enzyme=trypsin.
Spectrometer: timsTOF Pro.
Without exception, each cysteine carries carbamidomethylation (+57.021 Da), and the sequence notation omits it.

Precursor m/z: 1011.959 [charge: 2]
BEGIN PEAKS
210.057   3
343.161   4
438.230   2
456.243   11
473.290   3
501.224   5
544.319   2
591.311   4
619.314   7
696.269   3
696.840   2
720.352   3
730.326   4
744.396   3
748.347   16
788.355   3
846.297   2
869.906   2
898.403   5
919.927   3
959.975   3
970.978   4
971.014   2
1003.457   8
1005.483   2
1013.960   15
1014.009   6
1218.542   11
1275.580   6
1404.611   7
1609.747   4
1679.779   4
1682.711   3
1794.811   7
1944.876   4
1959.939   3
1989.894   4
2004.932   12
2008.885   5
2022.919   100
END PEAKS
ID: VENLYEGPM(+15.99)DDEAANAIR [99%]
PTMs: oxidation on M9; Bond coverage: 9 of 17; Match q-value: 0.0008; Precursor neutral mass: 2021.903 Da
Marked peaks: y4 (473.29) | y5 (544.32) | y7 (744.40) | y11 (1218.54) | y12 (1275.58) | y13 (1404.61) | y16 (1794.81) | b3 (343.16) | b4 (456.24) | b5 (619.31) | b6 (748.35) | b4-H2O (438.23) | b7-NH3 (788.36) | a5 (591.31) | a6 (720.35) | precursor-NH3++ (1003.46) | precursor (2022.92)